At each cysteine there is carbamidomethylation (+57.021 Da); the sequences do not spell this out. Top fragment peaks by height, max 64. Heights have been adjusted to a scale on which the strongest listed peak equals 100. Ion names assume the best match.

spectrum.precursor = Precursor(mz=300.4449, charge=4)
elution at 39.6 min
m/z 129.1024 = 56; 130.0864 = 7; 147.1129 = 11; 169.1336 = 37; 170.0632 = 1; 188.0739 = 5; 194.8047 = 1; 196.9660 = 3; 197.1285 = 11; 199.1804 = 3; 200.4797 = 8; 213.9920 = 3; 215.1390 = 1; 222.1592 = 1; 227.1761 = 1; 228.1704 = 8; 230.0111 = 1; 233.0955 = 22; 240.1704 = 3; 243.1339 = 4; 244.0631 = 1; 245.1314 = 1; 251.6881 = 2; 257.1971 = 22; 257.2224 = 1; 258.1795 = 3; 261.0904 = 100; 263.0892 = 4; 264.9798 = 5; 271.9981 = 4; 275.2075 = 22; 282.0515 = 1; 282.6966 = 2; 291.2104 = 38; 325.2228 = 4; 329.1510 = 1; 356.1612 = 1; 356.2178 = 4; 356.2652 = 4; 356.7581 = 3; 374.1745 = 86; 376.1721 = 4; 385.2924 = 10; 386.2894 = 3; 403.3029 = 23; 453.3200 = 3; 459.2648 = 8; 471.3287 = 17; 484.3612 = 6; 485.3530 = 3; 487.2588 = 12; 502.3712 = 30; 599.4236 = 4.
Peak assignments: 147.1129 [y1 +K], 275.2075 [y2 +K], 403.3029 [y3 +K], 502.3712 [y4 +V], 251.6881 [y4^2], 599.4236 [y5 +P], 200.4797 [y5^3], 356.7581 [y6^2 +I], 261.0904 [b2 +ME], 374.1745 [b3 +L], 487.2588 [b4 +L], 129.1024 [y1-H2O], 130.0864 [y1-NH3], 257.1971 [y2-H2O], 258.1795 [y2-NH3], 385.2924 [y3-H2O], 484.3612 [y4-H2O], 356.1612 [b3-H2O], 233.0955 [a2], 459.2648 [a4], 169.1336 [int. PV-CO], 197.1285 [int. PV], 199.1804 [int. LL-CO], 215.1390 [int. EL-CO], 227.1761 [int. LL], 228.1704 [int. VK], 243.1339 [int. EL], 325.2228 [int. PVK], 356.2178 [int. ELL], 356.2652 [int. VKK], 453.3200 [int. PVKK]
Likeliest peptide: MELLIPVKKK 99%
Molecular formula: C56H103N13O13S; Error: -1.2 ppm; Matched intensity: 83%; Backbone bonds with an ion: 8 of 9; Stretches of unproven order: M1-E2

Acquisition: The origin of the sample is Homo sapiens. Protease used: trypsin. Fragmented using HCD.